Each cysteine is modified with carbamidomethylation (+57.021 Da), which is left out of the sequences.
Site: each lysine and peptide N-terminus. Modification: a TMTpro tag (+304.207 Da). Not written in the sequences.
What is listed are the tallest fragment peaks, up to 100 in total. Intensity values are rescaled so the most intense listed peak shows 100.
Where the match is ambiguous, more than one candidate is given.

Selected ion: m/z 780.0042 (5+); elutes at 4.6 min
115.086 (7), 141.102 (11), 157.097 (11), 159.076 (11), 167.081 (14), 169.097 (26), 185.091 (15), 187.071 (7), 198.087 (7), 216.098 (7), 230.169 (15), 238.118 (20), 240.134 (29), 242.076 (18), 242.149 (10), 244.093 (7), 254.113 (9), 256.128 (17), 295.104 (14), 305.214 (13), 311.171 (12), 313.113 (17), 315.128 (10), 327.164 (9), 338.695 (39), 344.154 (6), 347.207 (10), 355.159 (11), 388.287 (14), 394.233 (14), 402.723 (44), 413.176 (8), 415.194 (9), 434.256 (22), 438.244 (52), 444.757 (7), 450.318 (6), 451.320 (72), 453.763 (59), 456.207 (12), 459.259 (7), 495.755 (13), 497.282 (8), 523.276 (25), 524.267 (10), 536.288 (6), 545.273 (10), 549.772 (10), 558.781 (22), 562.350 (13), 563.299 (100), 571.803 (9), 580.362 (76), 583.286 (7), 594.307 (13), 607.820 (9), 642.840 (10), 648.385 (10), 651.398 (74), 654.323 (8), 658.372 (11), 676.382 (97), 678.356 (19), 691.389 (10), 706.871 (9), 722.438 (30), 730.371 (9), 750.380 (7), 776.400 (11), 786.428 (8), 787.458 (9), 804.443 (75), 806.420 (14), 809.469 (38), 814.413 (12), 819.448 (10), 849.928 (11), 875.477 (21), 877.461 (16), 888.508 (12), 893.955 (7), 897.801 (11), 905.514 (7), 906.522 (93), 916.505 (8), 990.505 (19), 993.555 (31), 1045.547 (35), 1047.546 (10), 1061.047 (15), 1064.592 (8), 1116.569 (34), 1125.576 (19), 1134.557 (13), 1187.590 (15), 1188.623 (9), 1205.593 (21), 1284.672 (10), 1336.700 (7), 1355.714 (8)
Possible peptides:
1. EELQAN(+0.98)GSAPAADKEEPAAAGSGAASPSAAEK: very high, 99%
Error: -1.5 ppm; Bond coverage: 19 of 31; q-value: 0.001; Protein: Myristoylated alanine-rich C-kinase substrate (MARCKS, P29966); Organism: Homo sapiens; Observed mass: 3894.985 Da; Order taken from the database: G7-S8, P10-E15, P17-A20, G21-A24
Peaks accounted for: 451.32 [y1 +K], 580.36 [y2 +E], 651.40 [y3 +A], 722.44 [y4 +A], 809.47 [y5 +S], 906.52 [y6 +P], 453.76 [y6^2], 993.56 [y7 +S], 497.28 [y7^2], 1064.59 [y8 +A], 1336.70 [y12], 897.80 [y23^3], 434.26 [b1 +E], 563.30 [b2 +E], 676.38 [b3 +L], 804.44 [b4 +Q], 875.48 [b5 +A], 990.51 [b6 +N(+0.98)], 1134.56 [b8 +GS], 1205.59 [b9 +A], 1061.05 [b15^2], 1125.58 [b16^2 +E], 562.35 [y2-H2O], 888.51 [y6-H2O], 444.76 [y6-H2O^2], 658.37 [b3-H2O], 786.43 [b4-H2O], 1187.59 [b9-H2O], 648.39 [a3], 776.40 [precursor-H2O^5], 141.10 [int. AP-CO], 157.10 [int. SP-CO], 159.08 [int. SA], 167.08 [int. SP-H2O], 169.10 [int. AP], 185.09 [int. SP], 187.07 [int. AN(+0.98)], 198.09 [int. GSA-H2O], 216.10 [int. GSA], 238.12 [int. SAP-H2O], 240.13 [int. APA], 242.15 [int. LQ], 244.09 [int. AN(+0.98)G], 256.13 [int. SAP], 311.17 [int. APAA], 315.13 [int. QAN(+0.98)], 327.16 [int. SAPA], 355.16 [int. PAAD], 456.21 [int. PSAAE], 691.39 [int. KEE], 787.46 [int. PAADK], 806.42 [int. DKEE], 916.51 [int. PAADKE], 305.21 [cleaved tag]

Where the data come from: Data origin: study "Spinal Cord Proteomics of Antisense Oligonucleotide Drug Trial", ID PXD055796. The sample comes from Homo sapiens. Conditions of this sample: run type: fraction series; material: spinal cord tissue; extract: high-pH reversed-phase peptide fraction; fraction: 43. The peptides result from digestion with trypsin. Data were collected with HCD fragmentation on Orbitrap Astral.